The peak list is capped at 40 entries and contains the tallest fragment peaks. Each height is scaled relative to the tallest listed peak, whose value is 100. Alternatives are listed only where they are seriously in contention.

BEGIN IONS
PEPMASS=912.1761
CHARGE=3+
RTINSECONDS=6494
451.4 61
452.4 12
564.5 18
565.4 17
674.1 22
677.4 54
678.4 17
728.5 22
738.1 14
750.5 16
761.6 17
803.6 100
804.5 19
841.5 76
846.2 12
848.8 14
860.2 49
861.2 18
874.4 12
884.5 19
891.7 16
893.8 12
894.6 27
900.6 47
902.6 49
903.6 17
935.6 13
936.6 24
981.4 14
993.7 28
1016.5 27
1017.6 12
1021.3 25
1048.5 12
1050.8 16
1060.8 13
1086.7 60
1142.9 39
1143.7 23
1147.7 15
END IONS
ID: (+304.21)-ETLISWLQAQMLNPQPEK(+304.21)
P(correct): 90%
Modified residues: a TMTpro tag on the N-terminus and a TMTpro tag on K18
Elemental formula: C111[13C]14H202N26[15N]4O35S
Protein: Exportin-T (XPOT, O43592)
Residues whose order the peaks leave open: E1-I4, S5-L7, Q8-A9, P14-Q15, P16-E17
Fragment assignments: b11(2+) at 803.6, y1 at 451.4, y3 at 677.4, b12(2+) at 860.2, y5 at 902.6, b17(2+) at 1142.9, y6 at 1016.5, b9(2+) at 674.1, y5-H2O at 884.5, y3 13C at 678.4, y5 13C at 903.6, b4 at 761.6, b7 at 1147.7, b10(2+) at 738.1, y1 13C at 452.4, y6 13C at 1017.6

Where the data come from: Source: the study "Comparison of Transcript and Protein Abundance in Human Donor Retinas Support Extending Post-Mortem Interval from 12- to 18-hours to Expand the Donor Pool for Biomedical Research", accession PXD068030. Sample: Homo sapiens. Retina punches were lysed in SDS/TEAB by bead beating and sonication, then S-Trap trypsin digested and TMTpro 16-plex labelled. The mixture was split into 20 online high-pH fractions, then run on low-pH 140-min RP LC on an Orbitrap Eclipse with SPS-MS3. Sample details: material: retina (macular punch inferior to fovea); mixed in multiplex: post-mortem interval 12 h and 18 h, 7 donors; fraction: high pH fraction 40% acetonitrile. Cleaved with trypsin. The instrument was Orbitrap Eclipse, and the fragmentation method was CID. MS2 resolution: low (0.5 m/z tolerance).